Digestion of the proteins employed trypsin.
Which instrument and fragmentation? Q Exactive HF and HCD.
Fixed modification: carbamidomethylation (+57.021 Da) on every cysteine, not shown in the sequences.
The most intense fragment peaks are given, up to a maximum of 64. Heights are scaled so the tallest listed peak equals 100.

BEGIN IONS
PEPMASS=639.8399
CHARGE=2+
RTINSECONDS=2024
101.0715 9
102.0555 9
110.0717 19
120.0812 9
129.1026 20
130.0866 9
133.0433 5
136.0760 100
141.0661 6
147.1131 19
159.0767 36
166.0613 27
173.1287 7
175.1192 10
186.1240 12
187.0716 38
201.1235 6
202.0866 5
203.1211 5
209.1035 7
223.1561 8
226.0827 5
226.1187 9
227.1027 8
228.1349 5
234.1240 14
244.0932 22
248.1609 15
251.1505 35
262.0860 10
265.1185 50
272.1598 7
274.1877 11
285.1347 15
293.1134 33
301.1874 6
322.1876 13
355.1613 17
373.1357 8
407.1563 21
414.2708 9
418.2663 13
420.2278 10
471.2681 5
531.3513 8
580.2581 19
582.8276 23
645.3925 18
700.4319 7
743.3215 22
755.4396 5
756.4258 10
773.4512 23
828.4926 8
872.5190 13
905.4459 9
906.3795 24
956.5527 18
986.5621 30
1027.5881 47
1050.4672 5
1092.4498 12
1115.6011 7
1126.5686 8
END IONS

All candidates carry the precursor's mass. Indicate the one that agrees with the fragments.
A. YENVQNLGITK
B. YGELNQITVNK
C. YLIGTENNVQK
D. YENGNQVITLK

The peptide is YENVQNLGITK (A).

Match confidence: 0.99
Explained peaks:
imm(Y) 136.0760
a2 265.1185
b2 293.1134
y9 986.5621
y7 773.4512
b3 407.1563
y1-H2O 129.1026
y1 147.1131
y6 645.3925
y2 248.1609
y8 872.5190
y4 418.2663
y7-NH3 756.4258
imm(Q) 101.0715
y1-NH3 130.0866
imm(E) 102.0555
y5 531.3513
int(GIT) 272.1598
y10 1115.6011
y7-H2O 755.4396